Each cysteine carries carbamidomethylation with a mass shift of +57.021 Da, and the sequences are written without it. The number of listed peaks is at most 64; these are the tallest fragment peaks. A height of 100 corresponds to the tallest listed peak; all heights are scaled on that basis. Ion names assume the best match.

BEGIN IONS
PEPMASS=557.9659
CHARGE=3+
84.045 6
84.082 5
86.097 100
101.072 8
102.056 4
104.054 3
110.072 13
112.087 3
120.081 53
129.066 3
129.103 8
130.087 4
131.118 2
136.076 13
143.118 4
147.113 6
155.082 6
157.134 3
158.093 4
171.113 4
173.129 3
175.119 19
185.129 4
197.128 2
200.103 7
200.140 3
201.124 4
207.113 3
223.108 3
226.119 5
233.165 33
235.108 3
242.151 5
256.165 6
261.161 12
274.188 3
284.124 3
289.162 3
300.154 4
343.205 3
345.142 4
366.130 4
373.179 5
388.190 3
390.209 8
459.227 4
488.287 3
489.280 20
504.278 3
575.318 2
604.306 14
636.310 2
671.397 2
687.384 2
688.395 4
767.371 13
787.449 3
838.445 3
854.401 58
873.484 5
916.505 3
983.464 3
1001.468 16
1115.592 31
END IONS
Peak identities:
imm. L/I	86.097
imm. F	120.081
y1	175.119
imm. H	110.072
imm. Q	101.072
int(AAL)	256.165
imm. E-H2O	84.045
y1-NH3	158.093
imm. E	102.056
b2	201.124
imm. R-NH3	112.087
a2	173.129
y4	488.287
b8	838.445
b6-H2O	636.310
y6	687.384
Candidates: {"TVQHTSLAFQAALER": "high"}
Elemental formula: C73H118N22O23
Calculated monoisotopic mass: 1670.8740 Da
Error: +1.1 ppm
Intensity explained: 39%
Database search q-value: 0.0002
From protein: Short-chain type dehydrogenase/reductase (SRIMR7_34710, A0ABY3ZAJ3)
Residues: 127-141
Protein's organism: Streptomyces rimosus
Observed mass: 1670.876 Da

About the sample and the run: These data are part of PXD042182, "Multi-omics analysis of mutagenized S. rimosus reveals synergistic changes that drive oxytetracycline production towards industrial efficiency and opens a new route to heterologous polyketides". The sample was prepared from Streptomyces rimosus subsp. rimosus. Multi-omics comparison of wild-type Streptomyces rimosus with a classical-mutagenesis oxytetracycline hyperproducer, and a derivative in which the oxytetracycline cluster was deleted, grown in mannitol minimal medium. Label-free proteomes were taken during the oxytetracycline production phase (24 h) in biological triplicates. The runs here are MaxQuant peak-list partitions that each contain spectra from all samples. Conditions of this sample: material: cells. Digestion protease: trypsin. The peptides were measured on Q Exactive HF. Fragments with a clear isotope pattern were recalculated as singly charged ions.